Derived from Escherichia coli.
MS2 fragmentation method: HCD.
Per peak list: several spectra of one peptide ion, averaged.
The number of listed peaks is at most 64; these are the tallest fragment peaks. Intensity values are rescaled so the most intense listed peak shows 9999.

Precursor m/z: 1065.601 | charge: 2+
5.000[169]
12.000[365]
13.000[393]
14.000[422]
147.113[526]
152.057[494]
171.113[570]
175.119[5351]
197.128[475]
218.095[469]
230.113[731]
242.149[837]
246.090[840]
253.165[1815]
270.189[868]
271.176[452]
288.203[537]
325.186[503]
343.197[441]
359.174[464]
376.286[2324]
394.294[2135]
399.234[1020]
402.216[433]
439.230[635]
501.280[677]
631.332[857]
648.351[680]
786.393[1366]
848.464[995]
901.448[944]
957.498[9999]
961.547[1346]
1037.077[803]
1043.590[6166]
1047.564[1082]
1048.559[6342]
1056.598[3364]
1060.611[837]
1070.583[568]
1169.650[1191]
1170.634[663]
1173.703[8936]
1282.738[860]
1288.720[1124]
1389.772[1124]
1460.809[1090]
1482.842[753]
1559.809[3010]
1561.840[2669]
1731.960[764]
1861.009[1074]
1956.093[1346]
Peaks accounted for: 957.498 b9 | 1173.703 y10 | 1043.590 y9-NH3 | 175.119 y1 | 1056.598 precursor-H2O++ | 253.165 b2-NH3 | 961.547 y8 | 1956.093 b18 | 1169.650 b11 | 1288.720 y11 | 1389.772 y12 | 1460.809 y13 | 1861.009 y17 | 399.234 b3 | 848.464 y7 | 270.189 b2 | 1282.738 b12 | 1060.611 y9 | 1731.960 y16 | 1482.842 b14 | 230.113 int. TQ | 648.351 y5 | 1170.634 b11 13C | 439.230 b4-NH3 | 171.113 int. GI | 1070.583 b10 | 288.203 y2 | 271.176 y2-NH3 | 343.197 int. GITA | 402.216 y3-NH3
Best match: LREGITATDLVLTVTQMLR
Conf.: 99%
Formula: C92H164N26O29S; Protein's organism: Escherichia coli; Order not fixed by the main ion series: L1-R2, G4-T6, T13-V14, T15-M17